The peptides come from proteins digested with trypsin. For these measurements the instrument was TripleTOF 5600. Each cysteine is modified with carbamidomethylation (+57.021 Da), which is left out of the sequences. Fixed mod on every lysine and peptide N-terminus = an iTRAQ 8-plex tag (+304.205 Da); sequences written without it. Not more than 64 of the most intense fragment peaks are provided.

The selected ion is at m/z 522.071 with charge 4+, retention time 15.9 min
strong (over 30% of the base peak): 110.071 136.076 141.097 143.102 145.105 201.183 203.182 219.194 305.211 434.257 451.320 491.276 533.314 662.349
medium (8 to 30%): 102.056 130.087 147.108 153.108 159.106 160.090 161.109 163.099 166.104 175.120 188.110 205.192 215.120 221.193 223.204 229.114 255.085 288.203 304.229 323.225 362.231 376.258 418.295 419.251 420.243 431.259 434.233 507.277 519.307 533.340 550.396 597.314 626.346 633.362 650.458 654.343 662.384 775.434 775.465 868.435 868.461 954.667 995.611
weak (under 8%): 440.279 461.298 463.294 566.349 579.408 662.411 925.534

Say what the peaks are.
* 102.056 = immonium E
* 434.257 = b1
* 451.320 = y1
* 533.314 = b2
* 533.340 = y4-H2O++
* 775.465 = b4
* 954.667 = y3

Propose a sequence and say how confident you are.
* EVELLNEAKK (prob. 0.95)

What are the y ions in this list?
y1 and y3.

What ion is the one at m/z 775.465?
What appears at m/z 775.465 is b4, namely the first 4 residues (EVEL), charge 1+.

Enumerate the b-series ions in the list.
b1, b2 and b4.

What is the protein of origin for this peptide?
glutamate synthase (ferredoxin) (Ahy_B06g080360, A0A444YHX7), residues 190 to 199; number of other genes with the same peptide: 1.